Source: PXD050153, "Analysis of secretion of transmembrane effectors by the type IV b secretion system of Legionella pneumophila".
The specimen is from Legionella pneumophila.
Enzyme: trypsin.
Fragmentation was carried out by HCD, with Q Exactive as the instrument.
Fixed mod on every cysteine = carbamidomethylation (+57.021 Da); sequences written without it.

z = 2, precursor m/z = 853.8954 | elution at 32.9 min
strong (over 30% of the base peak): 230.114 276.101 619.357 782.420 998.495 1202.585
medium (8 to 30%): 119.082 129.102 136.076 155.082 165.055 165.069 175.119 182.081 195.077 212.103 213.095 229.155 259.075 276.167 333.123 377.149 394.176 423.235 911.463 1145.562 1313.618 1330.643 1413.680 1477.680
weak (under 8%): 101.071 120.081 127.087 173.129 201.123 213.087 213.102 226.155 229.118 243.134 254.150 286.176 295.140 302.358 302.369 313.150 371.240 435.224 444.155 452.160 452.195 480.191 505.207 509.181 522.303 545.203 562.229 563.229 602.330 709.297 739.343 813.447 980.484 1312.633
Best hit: TQM(ox)QGFSEYPVFTR
Estimated probability: 0.99
PTMs: oxidation on M3 | Monoisotopic mass: 1705.7770 Da | Error: -0.4 ppm | Backbone bonds with an ion: 12 of 13 | Observed mass: 1705.776 Da | Order not fixed by the main ion series: T1-Q2
Annotation: imm. Q = 101.071; imm. F = 120.081; imm. Y = 136.076; y(1) = 175.119; b(2)-18 = 212.103; b(2)-17 = 213.087; b(2) = 230.114; internal QM(ox) = 276.101; y(2) = 276.167; b(3)-64 = 313.150; internal M(ox)QG = 333.123; b(3) = 377.149; y(3) = 423.235; internal M(ox)QGF = 480.191; b(4) = 505.207; y(4) = 522.303; b(5)-17 = 545.203; b(5) = 562.229; y(5)-17 = 602.330; y(5) = 619.357; b(6) = 709.297; y(12)^2+ = 739.343; y(6) = 782.420; y(7) = 911.463; y(8)-18 = 980.484; y(8) = 998.495; y(9) = 1145.562; y(10) = 1202.585; y(11)-18 = 1312.633; y(11)-17 = 1313.618; y(11) = 1330.643; y(12)-64 = 1413.680; y(12) = 1477.680